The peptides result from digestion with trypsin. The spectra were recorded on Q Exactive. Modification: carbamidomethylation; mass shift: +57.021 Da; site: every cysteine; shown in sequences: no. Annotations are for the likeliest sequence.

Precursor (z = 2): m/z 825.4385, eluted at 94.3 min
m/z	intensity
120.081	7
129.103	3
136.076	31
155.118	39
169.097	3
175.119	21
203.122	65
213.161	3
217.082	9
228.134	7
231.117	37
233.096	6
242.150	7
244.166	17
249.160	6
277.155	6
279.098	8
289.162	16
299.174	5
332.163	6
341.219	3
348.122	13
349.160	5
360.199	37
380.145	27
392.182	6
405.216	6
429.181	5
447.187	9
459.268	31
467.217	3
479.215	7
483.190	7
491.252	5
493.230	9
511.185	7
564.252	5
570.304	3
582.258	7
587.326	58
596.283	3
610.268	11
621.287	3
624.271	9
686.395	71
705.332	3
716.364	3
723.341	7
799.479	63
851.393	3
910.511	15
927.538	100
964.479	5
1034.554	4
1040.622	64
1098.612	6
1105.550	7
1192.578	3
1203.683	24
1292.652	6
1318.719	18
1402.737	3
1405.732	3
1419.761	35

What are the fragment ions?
{"immonium Y": 136.08, "y1": 175.12, "a2": 203.12, "internal LV": 213.16, "internal TD": 217.08, "internal VQ": 228.13, "b2": 231.12, "internal MT": 233.10, "internal LQ": 242.15, "internal YL-CO": 249.16, "internal YL": 277.16, "internal DY": 279.10, "y2": 289.16, "internal QVA": 299.17, "b3": 332.16, "internal QLV": 341.22, "internal MTD": 348.12, "y3": 360.20, "internal TDY": 380.15, "internal DYL": 392.18, "internal YLQ": 405.22, "b4-H2O": 429.18, "b4": 447.19, "y4": 459.27, "internal TDYL": 493.23, "internal MTDY": 511.19, "y5-NH3": 570.30, "y5": 587.33, "y6": 686.40, "b6-H2O": 705.33, "b6": 723.34, "y7": 799.48, "b7": 851.39, "y8-NH3": 910.51, "y8": 927.54, "b8": 964.48, "y9": 1040.62, "y10": 1203.68, "y11": 1318.72, "y12-NH3": 1402.74, "y12": 1419.76}

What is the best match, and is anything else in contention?
- VMTDYLQLVQVANR (0.99)

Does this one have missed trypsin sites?
No, none.

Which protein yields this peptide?
Transcriptional regulator, TetR family (Pden_4630, A1BAZ9), residues 67 to 80.

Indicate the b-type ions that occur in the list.
b2, b3, b4, b6, b7 and b8.

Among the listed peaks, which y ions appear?
y1, y2, y3, y4, y5, y6, y7, y8, y9, y10, y11 and y12.